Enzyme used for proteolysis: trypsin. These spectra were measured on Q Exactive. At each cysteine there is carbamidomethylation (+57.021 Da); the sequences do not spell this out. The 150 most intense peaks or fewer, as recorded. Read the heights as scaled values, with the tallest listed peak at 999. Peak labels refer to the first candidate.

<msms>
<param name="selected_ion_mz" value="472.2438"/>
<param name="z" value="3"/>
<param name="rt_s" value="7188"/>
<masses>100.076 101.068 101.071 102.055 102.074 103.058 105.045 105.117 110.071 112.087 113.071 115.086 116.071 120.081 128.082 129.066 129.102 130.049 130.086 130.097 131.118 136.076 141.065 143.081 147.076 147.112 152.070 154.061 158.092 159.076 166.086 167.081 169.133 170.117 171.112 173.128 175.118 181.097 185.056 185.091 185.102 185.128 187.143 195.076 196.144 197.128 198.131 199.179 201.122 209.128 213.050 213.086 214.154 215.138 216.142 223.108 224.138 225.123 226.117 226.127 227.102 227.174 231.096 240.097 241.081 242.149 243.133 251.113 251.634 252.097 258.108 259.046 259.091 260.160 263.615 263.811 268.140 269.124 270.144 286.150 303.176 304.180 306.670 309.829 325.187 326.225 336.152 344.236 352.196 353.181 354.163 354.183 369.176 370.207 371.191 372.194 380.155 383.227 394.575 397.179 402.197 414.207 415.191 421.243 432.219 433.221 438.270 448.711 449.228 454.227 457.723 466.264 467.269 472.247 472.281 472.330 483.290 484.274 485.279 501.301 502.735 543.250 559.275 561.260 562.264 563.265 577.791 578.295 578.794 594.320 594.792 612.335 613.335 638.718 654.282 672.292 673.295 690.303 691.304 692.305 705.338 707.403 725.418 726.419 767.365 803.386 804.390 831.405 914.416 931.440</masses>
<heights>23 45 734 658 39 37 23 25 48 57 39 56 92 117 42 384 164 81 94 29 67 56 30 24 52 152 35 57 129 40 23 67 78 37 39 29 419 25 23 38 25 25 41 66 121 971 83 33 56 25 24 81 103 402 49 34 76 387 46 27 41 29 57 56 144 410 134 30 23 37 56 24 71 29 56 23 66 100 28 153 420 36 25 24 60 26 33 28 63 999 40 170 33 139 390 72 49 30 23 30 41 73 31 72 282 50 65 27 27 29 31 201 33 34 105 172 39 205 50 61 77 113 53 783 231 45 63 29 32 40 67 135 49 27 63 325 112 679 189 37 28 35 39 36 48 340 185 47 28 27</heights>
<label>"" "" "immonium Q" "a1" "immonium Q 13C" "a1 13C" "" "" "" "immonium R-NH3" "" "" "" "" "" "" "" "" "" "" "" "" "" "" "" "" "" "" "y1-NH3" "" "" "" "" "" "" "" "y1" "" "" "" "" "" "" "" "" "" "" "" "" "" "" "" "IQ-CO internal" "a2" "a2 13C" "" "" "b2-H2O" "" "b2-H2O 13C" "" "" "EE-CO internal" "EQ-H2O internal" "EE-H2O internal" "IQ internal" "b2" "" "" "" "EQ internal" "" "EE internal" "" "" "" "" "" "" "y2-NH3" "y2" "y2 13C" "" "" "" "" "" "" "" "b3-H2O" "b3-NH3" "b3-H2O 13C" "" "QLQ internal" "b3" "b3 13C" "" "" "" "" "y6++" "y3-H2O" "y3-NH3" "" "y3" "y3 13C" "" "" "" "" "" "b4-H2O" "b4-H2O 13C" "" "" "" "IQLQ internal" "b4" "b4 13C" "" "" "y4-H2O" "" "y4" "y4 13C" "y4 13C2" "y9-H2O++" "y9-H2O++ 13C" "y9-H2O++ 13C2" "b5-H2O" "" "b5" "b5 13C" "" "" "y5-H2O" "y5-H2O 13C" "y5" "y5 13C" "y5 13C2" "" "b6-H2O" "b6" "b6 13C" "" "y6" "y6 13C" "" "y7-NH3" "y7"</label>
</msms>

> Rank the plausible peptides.
EIQLQIEEEQR
Assignment confidence: almost certain